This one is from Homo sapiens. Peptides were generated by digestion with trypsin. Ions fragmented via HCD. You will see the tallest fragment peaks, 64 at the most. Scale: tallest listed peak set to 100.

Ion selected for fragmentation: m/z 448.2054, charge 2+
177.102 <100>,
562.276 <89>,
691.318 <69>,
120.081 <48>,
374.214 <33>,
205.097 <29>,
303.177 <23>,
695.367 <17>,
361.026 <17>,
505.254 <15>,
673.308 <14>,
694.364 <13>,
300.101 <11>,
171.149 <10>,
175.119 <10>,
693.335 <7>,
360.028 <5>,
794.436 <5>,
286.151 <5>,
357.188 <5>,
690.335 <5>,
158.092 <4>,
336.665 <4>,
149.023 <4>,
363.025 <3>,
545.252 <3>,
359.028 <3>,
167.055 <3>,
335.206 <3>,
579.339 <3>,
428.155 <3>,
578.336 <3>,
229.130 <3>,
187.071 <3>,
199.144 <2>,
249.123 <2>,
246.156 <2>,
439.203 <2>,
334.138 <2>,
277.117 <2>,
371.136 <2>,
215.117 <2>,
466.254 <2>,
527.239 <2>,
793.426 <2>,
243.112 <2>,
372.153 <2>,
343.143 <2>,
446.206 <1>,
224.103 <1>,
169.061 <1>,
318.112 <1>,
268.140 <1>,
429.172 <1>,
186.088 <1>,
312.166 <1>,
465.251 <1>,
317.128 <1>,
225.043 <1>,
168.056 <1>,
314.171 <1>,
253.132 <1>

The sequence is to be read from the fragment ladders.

Precursor at m/z 448.2054 and 2+, hence neutral mass 894.396 Da.

y fragments, read from the C-terminus, starting with one water and one proton (19.018):
y1 175.119: +156.101 = R
y2 246.156: +71.037 = A
y3 303.177: +57.021 = G
y4 374.214: +71.037 = A
y5 505.254: +131.040 = M
y6 562.276: +57.022 = G
y7 691.318: +129.042 = maybe E
From: last y ion; to: whole peptide (MH+); difference: 204.09 = a gap consistent with F + G

The b-ion series, read from the N-terminus, with a start of 1.007 (one proton):
b2 205.097: +204.090 = a gap consistent with F + G
b3 334.138: +129.041 = maybe E

These singly charged ions give only part of the sequence: (204.090 Da)(129.041 Da)GMAGAR.

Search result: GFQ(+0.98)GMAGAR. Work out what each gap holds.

204.090 = GF (calculated 204.090)
129.041 = Q(+0.98) (calculated 129.043)
Peptide mass: 894.402 Da (calculated).

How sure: almost certain
Identified fragments: imm(F) (120.081) | y1-NH3 (158.092) | y1 (175.119) | a2 (177.102) | int. Q(+0.98)G (187.071) | b2 (205.097) | y2-NH3 (229.130) | y2 (246.156) | int. FQ(+0.98)-CO (249.123) | y5^2+ (253.132) | int. FQ(+0.98) (277.117) | y3-NH3 (286.151) | y3 (303.177) | int. GMAG (317.128) | int. Q(+0.98)GM (318.112) | b3 (334.138) | y4-NH3 (357.188) | y4 (374.214) | parent-H2O^2+ (439.203) | y5 (505.254) | y6-NH3 (545.252) | y6 (562.276) | y7 (691.318)